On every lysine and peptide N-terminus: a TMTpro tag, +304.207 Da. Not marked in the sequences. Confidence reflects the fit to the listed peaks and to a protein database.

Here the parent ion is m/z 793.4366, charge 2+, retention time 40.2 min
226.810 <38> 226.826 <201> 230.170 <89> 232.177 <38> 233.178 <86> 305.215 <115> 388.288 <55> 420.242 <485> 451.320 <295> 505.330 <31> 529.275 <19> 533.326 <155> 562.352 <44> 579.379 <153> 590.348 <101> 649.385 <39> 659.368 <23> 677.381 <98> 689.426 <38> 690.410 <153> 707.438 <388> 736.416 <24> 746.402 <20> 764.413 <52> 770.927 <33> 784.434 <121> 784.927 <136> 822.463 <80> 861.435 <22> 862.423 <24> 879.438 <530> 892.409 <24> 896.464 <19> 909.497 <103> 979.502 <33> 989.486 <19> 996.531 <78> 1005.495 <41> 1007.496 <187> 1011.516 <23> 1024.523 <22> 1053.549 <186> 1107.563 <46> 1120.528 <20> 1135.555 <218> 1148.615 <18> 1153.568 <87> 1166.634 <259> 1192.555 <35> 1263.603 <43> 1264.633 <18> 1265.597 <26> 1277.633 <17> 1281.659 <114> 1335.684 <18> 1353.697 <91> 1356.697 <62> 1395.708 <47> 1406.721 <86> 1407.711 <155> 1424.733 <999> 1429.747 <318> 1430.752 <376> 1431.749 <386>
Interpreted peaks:
451.320,y1
579.379,y2
707.438,y3
822.463,y4
909.497,y5
996.531,y6
1053.549,y7
1166.634,y8
420.242,b1
533.326,b2
590.348,b3
677.381,b4
764.413,b5
879.438,b6
1007.496,b7
1135.555,b8
689.426,y3-H2O
690.410,y3-NH3
979.502,y6-NH3
1148.615,y8-H2O
659.368,b4-H2O
746.402,b5-H2O
861.435,b6-H2O
989.486,b7-H2O
505.330,a2
562.352,a3
649.385,a4
736.416,a5
1107.563,a8
784.434,parent-H2O++
784.927,parent-NH3++
305.215,whole tag
Proposed peptides:
  DLGSSDQQK 99%
Modified residues: only the fixed ones | Bonds covered: 8 of 8 | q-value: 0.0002

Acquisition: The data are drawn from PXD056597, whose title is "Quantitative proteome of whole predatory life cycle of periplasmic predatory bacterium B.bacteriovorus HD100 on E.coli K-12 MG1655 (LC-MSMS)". Species: Bdellovibrio bacteriovorus HD100. Proteolysis was carried out with trypsin. Data acquired on Orbitrap Fusion Lumos.